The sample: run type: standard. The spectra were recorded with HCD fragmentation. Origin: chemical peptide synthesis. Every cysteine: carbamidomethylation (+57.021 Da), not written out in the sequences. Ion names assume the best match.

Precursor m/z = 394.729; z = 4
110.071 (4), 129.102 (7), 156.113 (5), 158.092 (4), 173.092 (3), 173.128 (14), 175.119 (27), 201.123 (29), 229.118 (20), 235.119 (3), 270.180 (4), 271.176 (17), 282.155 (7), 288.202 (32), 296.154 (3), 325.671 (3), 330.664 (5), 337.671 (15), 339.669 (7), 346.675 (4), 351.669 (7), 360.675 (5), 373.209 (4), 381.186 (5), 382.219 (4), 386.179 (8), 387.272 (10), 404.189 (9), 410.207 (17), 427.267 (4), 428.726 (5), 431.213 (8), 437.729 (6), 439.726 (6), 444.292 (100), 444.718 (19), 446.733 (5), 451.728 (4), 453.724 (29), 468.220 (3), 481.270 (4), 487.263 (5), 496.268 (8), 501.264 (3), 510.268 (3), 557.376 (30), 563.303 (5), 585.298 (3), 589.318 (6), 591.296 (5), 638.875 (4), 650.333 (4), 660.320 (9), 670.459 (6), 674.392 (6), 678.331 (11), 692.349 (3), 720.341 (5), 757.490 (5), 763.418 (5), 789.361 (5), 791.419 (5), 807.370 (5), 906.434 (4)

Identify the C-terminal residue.
R = arginine.

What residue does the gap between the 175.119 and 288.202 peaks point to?
A gap of 113.083 fits leucine or isoleucine (L/I), residue mass 113.084.

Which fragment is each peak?
175.119,y1
288.202,y2
387.272,y3
444.292,y4
557.376,y5
670.459,y6
757.490,y7
638.875,y11^2+
674.392,y12^2+
229.118,b2
585.298,b5
410.207,b7^2+
906.434,b8
453.724,b8^2+
510.268,b9^2+
158.092,y1-NH3
271.176,y2-NH3
427.267,y4-NH3
444.718,b8-H2O^2+
501.264,b9-H2O^2+
201.123,a2
235.119,int(PH)
270.180,int(IGV)
110.071,immonium H

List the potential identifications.
VEAERPHSLIGVIR
ID confidence: very high

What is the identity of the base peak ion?
m/z 444.292 represents y4, namely the last 4 residues (GVIR), charge 1+.